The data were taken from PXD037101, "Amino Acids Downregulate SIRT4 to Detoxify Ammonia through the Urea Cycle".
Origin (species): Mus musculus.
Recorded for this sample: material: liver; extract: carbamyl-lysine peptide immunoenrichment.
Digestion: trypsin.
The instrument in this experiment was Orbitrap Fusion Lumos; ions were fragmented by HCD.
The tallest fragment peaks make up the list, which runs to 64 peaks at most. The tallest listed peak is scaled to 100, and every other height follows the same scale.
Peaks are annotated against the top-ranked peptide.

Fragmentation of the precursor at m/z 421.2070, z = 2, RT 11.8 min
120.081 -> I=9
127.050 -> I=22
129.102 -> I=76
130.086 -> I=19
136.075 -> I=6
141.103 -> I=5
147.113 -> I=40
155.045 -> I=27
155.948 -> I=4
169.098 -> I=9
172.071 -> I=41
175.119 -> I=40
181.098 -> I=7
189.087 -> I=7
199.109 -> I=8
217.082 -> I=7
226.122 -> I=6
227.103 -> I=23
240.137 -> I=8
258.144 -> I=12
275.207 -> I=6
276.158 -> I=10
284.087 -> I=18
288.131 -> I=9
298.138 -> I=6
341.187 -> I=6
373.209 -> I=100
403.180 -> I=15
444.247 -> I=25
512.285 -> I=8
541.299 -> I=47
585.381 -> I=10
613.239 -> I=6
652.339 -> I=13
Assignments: 373.209 [y3], 129.102 [y1-H2O], 541.299 [y5], 172.071 [b2], 147.113 [y1], 155.045 [b2-NH3], 444.247 [y4], 227.103 [int(EP)], 130.086 [y1-NH3], 284.087 [b3-NH3], 652.339 [y6-H2O], 258.144 [y2-H2O], 276.158 [y2], 169.098 [int(PA)], 199.109 [int(EP-CO)], 298.138 [int(EPA)], 141.103 [int(PA-CO)]
Peptide call: GNEPAPEK, 99%
Mods: none
Molecular formula: C35H56N10O14
Calculated mass: 840.3977 Da
Bonds covered: 6 of 7
Source protein: Stromal membrane-associated protein 2 (Smap2, Q7TN29)
Location: 144-151
Stretches of unproven order: G1-N2